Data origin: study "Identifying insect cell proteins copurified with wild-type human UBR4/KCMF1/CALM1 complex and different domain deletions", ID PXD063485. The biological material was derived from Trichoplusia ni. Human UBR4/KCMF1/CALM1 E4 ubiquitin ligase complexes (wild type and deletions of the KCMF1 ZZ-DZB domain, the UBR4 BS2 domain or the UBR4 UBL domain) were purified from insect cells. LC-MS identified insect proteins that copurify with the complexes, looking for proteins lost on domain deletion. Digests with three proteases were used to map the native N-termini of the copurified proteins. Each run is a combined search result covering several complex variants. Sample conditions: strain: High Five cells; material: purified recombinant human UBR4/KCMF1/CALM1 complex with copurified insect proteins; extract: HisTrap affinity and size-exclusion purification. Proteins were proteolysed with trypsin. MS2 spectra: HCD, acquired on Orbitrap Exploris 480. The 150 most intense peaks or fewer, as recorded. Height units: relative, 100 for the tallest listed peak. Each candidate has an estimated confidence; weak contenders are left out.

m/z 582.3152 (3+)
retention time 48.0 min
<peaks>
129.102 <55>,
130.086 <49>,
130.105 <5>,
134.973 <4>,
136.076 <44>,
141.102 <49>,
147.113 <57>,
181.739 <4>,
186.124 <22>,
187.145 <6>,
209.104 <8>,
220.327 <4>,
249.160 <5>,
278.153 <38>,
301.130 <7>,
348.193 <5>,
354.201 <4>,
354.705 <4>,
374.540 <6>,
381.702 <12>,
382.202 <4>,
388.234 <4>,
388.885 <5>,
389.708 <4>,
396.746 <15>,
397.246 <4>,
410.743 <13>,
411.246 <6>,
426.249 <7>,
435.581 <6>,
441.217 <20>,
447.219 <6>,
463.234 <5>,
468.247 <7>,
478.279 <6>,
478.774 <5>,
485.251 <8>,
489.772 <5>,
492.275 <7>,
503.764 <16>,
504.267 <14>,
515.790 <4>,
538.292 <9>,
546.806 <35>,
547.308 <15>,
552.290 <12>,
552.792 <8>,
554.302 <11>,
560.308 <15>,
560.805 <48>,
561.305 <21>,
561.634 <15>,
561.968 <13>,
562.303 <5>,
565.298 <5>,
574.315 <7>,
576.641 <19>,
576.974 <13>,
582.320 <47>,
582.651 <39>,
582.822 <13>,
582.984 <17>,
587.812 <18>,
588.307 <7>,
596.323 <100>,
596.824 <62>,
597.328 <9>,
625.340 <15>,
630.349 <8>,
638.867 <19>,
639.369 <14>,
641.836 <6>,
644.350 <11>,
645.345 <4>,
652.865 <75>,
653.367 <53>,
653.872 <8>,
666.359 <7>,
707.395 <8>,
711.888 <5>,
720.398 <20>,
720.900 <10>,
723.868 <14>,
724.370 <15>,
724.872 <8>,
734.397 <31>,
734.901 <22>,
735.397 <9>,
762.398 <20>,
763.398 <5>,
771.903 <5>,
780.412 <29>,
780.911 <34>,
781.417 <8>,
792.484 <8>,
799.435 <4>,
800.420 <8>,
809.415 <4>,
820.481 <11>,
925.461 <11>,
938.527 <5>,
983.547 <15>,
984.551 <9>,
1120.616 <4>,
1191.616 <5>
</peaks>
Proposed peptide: [+57.0215]-KIDRHLYHALYMK, probability 0.60; K[+57.0215]IDRHLYHALYMK, probability 0.30
Same sequence; the site is what is uncertain.
Species: Trichoplusia ni
Assigned peaks for the leading candidate: y1+ at 147.113 | y2+ at 278.153 | y3+ at 441.217 | y4+ at 554.302 | y5+ at 625.340 | y6+ at 762.398 | y6++ at 381.702 | y7+ at 925.461 | y7++ at 463.234 | y10++ at 666.359 | y11++ at 723.868 | y12++ at 780.412 | b1+ at 186.124 | b5+ at 707.395 | b5++ at 354.201 | b6+ at 820.481 | b6++ at 410.743 | b7+ at 983.547 | b7++ at 492.275 | b8++ at 560.805 | b9++ at 596.323 | b10++ at 652.865 | b11++ at 734.397 | y1-H2O+ at 129.102 | y1-NH3+ at 130.086 | y12-NH3++ at 771.903 | b2-H2O++ at 141.102 | b8-NH3++ at 552.290 | b9-NH3++ at 587.812 | b10-NH3++ at 644.350 | a6+ at 792.484 | precursor-NH3+++ at 576.641 | precursor+++ at 582.320 | int. HA at 209.104 | int. YH at 301.130 | int. ALY at 348.193 | int. LYHA at 485.251 | immonium Y at 136.076 | y1-H2O+ isotope at 130.105 | y6++ isotope at 382.202 | b6++ isotope at 411.246 | b8-NH3++ isotope at 552.792 | b8++ isotope at 561.305 | precursor-NH3+++ isotope at 576.974 | precursor+++ isotope at 582.651 | precursor+++ 2nd isotope at 582.984 | b9++ isotope at 596.824 | b9++ 2nd isotope at 597.328 | b10++ isotope at 653.367 | b10++ 2nd isotope at 653.872 | y11++ isotope at 724.370 | y11++ 2nd isotope at 724.872 | b11++ isotope at 734.901 | b11++ 2nd isotope at 735.397 | y6+ isotope at 763.398 | y12++ isotope at 780.911 | y12++ 2nd isotope at 781.417 | b7+ isotope at 984.551